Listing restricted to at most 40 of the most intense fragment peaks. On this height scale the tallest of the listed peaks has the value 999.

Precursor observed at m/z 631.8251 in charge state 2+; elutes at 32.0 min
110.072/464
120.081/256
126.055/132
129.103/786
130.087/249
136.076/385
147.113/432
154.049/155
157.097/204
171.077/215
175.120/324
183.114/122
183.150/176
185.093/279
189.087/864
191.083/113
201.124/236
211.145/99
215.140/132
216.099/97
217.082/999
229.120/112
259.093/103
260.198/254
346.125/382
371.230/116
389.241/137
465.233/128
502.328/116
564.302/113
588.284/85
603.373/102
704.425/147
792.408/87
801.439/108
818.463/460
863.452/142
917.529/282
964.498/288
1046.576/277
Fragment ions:
mz,ion
129.103,y1-H2O
130.087,y1-NH3
147.113,y1
189.087,a2
201.124,int. EV-CO
215.140,int. TL
216.099,int. NT
217.082,b2
229.120,int. EV
259.093,int. EE
260.198,y2
346.125,b3
371.230,y3-H2O
389.241,y3
502.328,y4
603.373,y5
704.425,y6
801.439,y7-NH3
818.463,y7
917.529,y8
1046.576,y9
Suggested sequence: SEEVNTTLELK
Certainty: 0.99
Elemental formula: C53H91N13O22 | Theoretical neutral mass: 1261.6402 Da | Error: -3.6 ppm | Matched intensity: 63% | Neutral mass: 1261.636 Da

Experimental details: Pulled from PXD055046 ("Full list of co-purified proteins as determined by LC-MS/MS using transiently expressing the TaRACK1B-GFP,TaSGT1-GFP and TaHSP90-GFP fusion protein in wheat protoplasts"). Organism: Triticum aestivum. Digestion of the proteins employed trypsin. Dissociation method: HCD.